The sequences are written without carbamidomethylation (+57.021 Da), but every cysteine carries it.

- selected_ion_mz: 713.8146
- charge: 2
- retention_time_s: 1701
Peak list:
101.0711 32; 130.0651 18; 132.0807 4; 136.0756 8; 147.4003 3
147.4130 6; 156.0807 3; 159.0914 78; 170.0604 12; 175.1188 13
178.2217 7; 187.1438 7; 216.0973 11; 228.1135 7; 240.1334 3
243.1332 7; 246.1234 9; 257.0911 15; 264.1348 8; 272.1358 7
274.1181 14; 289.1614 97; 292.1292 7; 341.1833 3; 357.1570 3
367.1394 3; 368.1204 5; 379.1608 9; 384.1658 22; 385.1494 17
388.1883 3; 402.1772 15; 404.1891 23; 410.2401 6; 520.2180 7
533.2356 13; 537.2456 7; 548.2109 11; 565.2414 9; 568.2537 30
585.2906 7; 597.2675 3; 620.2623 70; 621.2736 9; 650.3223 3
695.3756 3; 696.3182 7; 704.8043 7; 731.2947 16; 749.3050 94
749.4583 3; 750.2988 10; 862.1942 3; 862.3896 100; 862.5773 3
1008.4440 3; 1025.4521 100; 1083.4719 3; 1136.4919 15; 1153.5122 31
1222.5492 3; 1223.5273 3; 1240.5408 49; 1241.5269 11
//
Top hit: WSQYLESEDNR
Est. probability: 99%
Cleavages seen: 10 of 10; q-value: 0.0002; Observed mass: 1425.615 Da
Fragment matches: 101.0711 (Q immonium) | 136.0756 (Y immonium) | 159.0914 (W immonium) | 175.1188 (y1) | 216.0973 (internal-SQ) | 243.1332 (internal-LE) | 246.1234 (a2) | 264.1348 (internal-QY-CO) | 272.1358 (y2-NH3) | 274.1181 (b2) | 289.1614 (y2) | 292.1292 (internal-QY) | 379.1608 (internal-SQY) | 384.1658 (b3-H2O) | 385.1494 (b3-NH3) | 402.1772 (b3) | 404.1891 (y3) | 533.2356 (y4) | 537.2456 (a4) | 548.2109 (b4-NH3) | 565.2414 (b4) | 568.2537 (y9-H2O++) | 620.2623 (y5) | 621.2736 (y5 13C) | 704.8043 (parent-H2O++) | 731.2947 (y6-H2O) | 749.3050 (y6) | 750.2988 (y6 13C) | 862.3896 (y7) | 1025.4521 (y8) | 1136.4919 (y9-NH3) | 1153.5122 (y9) | 1223.5273 (y10-NH3) | 1240.5408 (y10) | 1241.5269 (y10 13C)

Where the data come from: The fragmentation method was HCD, and the measurements were made on Orbitrap Fusion ETD. These are synthetic peptides, not a digest.